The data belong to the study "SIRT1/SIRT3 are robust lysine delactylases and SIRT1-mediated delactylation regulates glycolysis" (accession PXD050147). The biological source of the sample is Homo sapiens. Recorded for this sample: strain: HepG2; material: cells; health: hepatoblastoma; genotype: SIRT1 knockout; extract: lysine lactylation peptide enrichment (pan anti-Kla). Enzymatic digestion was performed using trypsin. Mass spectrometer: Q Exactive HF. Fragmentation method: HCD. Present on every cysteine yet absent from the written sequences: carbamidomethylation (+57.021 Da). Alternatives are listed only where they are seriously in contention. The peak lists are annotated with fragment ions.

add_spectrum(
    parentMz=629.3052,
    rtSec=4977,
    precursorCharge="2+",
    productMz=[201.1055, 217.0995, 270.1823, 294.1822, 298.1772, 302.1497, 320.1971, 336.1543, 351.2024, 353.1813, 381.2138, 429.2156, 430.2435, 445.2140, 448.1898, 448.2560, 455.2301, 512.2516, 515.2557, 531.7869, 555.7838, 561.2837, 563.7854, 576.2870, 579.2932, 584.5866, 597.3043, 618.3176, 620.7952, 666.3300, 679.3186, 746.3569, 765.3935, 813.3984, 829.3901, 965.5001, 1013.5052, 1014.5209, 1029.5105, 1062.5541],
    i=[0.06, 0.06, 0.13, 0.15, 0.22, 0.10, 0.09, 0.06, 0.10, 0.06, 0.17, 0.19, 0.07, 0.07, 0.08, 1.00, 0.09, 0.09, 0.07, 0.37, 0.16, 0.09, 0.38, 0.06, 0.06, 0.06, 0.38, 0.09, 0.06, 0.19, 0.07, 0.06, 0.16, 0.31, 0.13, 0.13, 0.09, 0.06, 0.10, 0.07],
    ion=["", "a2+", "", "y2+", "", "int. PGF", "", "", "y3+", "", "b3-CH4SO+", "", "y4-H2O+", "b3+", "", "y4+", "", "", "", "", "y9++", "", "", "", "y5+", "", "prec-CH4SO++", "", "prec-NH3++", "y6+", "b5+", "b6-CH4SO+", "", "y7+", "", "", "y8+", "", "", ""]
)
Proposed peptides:
1. M[+15.9949]PK[+72.0211]FSMPGFK, likely, 70%
2. MPK[+72.0211]FSM[+15.9949]PGFK, unlikely, 5%
Observed mass: 1256.596 Da